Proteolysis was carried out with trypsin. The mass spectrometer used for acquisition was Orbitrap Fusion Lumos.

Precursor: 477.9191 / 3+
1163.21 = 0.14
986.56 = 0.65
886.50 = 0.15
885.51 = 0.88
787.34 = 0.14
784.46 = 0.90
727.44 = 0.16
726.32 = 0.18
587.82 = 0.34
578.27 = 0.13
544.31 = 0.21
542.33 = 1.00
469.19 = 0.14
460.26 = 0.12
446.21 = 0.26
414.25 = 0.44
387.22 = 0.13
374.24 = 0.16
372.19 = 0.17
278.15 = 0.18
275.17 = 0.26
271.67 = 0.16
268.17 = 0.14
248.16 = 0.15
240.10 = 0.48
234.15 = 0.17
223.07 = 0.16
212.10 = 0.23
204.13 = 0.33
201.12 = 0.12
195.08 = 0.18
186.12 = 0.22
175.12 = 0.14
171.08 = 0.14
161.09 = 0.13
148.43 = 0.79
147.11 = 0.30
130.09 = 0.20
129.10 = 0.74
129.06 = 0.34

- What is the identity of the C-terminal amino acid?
  The residue is lysine (K).

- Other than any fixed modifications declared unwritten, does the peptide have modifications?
  Nope.

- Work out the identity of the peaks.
  542.33 = y6, 784.46 = y9, 885.51 = y10, 129.10 = y1-H2O, 986.56 = y11, 240.10 = b2-H2O, 587.82 = y13++, 129.06 = int(AG), 204.13 = y2, 147.11 = y1, 275.17 = y3, 186.12 = y2-H2O, 544.31 = y12++, 130.09 = y1-NH3, 727.44 = y8, 271.67 = y6++, 374.24 = y4, 268.17 = int(PAV)

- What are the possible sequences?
  EQSTTTGGKPAVAGK (prob. 99%)